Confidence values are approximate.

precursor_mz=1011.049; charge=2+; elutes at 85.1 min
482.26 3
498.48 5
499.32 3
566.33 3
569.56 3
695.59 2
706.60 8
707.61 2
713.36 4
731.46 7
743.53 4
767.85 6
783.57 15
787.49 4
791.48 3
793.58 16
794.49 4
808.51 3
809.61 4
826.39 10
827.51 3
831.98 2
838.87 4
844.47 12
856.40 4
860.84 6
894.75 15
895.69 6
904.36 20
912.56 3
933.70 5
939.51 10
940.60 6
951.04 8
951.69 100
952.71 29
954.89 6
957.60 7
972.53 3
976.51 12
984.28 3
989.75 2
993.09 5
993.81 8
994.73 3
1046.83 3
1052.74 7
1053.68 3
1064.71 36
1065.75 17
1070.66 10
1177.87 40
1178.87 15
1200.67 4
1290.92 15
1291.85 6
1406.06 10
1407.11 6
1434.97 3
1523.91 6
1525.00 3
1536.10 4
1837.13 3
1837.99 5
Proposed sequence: LTSGQEDILIGTSHASLIR(+10)
Assignment confidence: secure, 99%
Molecular formula: C80[13C]6H147N21[15N]4O30 | Calculated mass: 2020.0828 Da | Explained intensity: 77% | Observed mass: 2020.083 Da | Order not fixed by the main ion series: L1-T2, G4-E6, S16-I18
Fragment matches: 498.48 = y4, 569.56 = y5, 706.60 = y6, 793.58 = y7, 894.75 = y8, 951.69 = y9, 1064.71 = y10, 1177.87 = y11, 1290.92 = y12, 1406.06 = y13, 860.84 = y16 2+, 904.36 = y17 2+, 731.46 = b7, 844.47 = b8, 957.60 = b9, 1070.66 = b10, 1523.91 = b15, 1837.13 = b18, 933.70 = y9-H2O, 1046.83 = y10-H2O, 713.36 = b7-H2O, 826.39 = b8-H2O, 939.51 = b9-H2O, 1052.74 = b10-H2O, 1434.97 = b14-H2O, 707.61 = y6 isotope, 794.49 = y7 isotope, 895.69 = y8 isotope, 952.71 = y9 isotope, 1065.75 = y10 isotope, 1178.87 = y11 isotope, 1291.85 = y12 isotope, 1407.11 = y13 isotope, 1525.00 = b15 isotope

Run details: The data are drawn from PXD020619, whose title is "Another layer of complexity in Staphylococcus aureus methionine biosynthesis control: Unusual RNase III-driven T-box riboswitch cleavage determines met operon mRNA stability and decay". This one is from Staphylococcus aureus subsp. aureus str. Newman. Proteins were proteolysed with trypsin. Which fragmentation method? CID. Expect fragment mass errors of up to 0.5 m/z.